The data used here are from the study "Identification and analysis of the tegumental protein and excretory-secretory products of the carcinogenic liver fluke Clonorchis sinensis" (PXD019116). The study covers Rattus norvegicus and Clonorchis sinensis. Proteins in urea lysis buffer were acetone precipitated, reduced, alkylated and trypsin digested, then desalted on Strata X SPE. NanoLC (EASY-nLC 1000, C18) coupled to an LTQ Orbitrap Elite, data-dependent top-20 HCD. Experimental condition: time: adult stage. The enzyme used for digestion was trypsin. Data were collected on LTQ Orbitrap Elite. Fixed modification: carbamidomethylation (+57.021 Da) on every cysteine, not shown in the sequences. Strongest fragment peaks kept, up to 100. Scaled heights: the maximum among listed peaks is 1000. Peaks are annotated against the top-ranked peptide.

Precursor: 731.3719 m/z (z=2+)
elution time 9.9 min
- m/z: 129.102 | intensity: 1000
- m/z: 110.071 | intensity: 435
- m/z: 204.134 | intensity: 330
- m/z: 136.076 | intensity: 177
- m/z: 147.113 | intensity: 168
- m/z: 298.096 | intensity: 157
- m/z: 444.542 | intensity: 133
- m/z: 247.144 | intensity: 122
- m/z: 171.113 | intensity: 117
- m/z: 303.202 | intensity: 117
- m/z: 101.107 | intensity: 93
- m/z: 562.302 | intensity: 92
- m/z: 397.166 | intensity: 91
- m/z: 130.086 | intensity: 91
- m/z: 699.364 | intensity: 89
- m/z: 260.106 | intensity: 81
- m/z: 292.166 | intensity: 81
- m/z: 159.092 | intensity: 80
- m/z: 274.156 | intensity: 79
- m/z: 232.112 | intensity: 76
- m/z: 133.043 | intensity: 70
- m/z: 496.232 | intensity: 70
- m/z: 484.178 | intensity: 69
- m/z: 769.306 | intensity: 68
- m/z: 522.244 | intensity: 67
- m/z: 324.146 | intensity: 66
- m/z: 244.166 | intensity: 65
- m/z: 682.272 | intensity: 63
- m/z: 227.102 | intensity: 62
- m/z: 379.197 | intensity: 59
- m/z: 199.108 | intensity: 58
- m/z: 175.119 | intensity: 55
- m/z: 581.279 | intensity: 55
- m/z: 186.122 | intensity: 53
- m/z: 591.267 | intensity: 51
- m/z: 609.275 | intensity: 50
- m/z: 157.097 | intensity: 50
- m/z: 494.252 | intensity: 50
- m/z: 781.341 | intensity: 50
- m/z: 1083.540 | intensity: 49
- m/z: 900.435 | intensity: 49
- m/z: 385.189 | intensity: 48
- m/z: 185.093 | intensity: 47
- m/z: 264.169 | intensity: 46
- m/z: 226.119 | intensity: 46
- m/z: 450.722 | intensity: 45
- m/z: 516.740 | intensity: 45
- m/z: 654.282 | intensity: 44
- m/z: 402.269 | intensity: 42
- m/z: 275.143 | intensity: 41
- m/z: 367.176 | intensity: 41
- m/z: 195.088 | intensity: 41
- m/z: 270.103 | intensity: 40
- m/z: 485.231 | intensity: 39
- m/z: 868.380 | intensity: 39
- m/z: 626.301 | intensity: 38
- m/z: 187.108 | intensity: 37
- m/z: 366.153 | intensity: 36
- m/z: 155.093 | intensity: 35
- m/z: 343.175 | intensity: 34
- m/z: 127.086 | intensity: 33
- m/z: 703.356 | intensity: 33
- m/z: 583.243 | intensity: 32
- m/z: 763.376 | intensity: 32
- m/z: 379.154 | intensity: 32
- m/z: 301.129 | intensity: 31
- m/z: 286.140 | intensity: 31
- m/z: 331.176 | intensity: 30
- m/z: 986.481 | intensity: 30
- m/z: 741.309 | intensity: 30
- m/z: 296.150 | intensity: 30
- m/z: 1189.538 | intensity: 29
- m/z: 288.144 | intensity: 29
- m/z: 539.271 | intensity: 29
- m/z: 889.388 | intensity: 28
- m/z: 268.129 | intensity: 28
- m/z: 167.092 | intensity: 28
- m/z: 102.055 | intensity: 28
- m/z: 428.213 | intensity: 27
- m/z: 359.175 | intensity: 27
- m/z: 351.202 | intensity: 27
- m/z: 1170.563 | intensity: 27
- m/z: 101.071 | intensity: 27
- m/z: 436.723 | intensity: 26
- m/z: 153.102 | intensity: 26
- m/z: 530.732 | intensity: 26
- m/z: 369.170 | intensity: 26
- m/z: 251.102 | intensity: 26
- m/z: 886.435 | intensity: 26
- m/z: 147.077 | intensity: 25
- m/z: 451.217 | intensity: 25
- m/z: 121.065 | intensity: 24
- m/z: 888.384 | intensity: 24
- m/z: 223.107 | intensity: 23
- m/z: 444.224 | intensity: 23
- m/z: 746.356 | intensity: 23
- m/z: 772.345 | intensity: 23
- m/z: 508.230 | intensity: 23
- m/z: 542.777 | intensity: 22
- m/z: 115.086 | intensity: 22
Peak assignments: y1 147.113; y2 204.134; y3 303.202; y4 402.269; y5 562.302; y6 699.364; y8 986.481; y9 1083.540; y10 1170.563; b2 292.166; b3 379.197; b6 763.376; b7 900.435; b7++ 450.722; b8++ 530.732; y1-H2O 129.102; y1-NH3 130.086; y2-H2O 186.122; y2-NH3 187.108; y8-NH3++ 485.231; b2-H2O 274.156; b6-NH3 746.356; a1 101.107; a2 264.169; a3 351.202; int(SPT-H2O) 268.129; int(SPT) 286.140; int(CVV) 359.175; int(PTW-H2O) 367.176; int(PTW) 385.189; int(HCV) 397.166; int(WHC) 484.178; int(HCVV) 496.232; int(PTWH) 522.244; int(WHCV) 583.243; int(PTWHC) 682.272; int(PTWHCV) 781.341; immonium H 110.071; immonium C(cam) 133.043; immonium Y 136.076; immonium W 159.092
Top candidate: KYSPTWHCVVGK
Confidence: near certain
Modified residues: only the fixed ones | Elemental formula: C67H100N18O17S | Mass error: +4.0 ppm | Share of listed intensity explained: 61% | Protein's organism: Clonorchis sinensis | Precursor neutral mass: 1460.729 Da | Residues the ladder does not order: K1-Y2, T5-W6